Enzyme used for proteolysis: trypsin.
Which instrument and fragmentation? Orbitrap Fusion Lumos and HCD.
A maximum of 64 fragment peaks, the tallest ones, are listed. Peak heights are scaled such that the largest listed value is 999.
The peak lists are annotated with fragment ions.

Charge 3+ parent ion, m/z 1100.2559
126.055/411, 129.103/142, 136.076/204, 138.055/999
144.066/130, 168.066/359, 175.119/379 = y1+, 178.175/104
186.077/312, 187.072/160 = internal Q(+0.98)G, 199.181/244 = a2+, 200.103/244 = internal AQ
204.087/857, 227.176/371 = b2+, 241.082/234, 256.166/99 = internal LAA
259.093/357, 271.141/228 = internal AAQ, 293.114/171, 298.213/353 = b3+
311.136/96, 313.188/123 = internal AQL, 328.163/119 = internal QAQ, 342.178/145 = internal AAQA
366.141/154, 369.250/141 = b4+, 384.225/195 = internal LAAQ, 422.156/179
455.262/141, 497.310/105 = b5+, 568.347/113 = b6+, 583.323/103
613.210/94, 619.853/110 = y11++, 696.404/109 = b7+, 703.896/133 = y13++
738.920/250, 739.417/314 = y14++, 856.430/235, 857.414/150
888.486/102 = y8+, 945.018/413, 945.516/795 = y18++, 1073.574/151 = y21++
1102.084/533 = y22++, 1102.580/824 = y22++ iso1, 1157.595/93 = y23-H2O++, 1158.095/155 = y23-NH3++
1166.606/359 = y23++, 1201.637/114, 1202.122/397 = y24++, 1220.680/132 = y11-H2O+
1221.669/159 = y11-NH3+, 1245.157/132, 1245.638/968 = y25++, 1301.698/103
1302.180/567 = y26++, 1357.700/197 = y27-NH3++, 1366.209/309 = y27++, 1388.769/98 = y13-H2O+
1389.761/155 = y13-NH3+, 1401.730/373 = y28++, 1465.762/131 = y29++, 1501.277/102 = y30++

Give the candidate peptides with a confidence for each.
ILAAQAQLSAQ(+0.98)GGAQPSVEAPAPPRPTATQ(+0.98)LTR
How sure: probable, 90%